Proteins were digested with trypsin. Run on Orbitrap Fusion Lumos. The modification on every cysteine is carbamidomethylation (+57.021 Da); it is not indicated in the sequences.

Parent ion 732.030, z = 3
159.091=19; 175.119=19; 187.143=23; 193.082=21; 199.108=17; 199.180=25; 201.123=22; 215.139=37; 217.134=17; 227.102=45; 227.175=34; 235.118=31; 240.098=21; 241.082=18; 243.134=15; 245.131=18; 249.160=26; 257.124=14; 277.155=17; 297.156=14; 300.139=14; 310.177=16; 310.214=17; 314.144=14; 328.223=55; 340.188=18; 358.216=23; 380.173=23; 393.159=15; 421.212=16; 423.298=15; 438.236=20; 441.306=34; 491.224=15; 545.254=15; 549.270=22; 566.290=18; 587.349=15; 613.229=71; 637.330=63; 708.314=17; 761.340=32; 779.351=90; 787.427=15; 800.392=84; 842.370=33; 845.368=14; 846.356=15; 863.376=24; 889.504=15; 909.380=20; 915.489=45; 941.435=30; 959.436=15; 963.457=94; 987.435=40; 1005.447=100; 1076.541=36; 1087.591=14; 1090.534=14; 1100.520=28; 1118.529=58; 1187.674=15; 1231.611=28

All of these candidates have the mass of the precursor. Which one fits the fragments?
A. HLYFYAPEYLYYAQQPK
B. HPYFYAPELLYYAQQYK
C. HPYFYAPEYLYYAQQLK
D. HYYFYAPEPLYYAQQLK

HPYFYAPELLYYAQQYK, labeled B.

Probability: 0.99
Matched peaks: int PE-CO = 199.108, int LL-CO = 199.180, int EL-CO = 215.139, int PE = 227.102, int LL = 227.175, b(2) = 235.118, int EL = 243.134, int LY-CO = 249.160, int QQ = 257.124, int LY = 277.155, y(2) = 310.177, int PEL = 340.188, b(3)-H2O = 380.173, y(3)-NH3 = 421.212, y(3) = 438.236, int YAQQ = 491.224, b(4) = 545.254, y(4)-NH3 = 549.270, y(4) = 566.290, y(5) = 637.330, b(5) = 708.314, b(6)-H2O = 761.340, b(6) = 779.351, y(6) = 800.392, y(7) = 963.457, b(8)-H2O = 987.435, b(8) = 1005.447, y(8) = 1076.541, a(9) = 1090.534, b(9)-H2O = 1100.520, b(9) = 1118.529, b(10) = 1231.611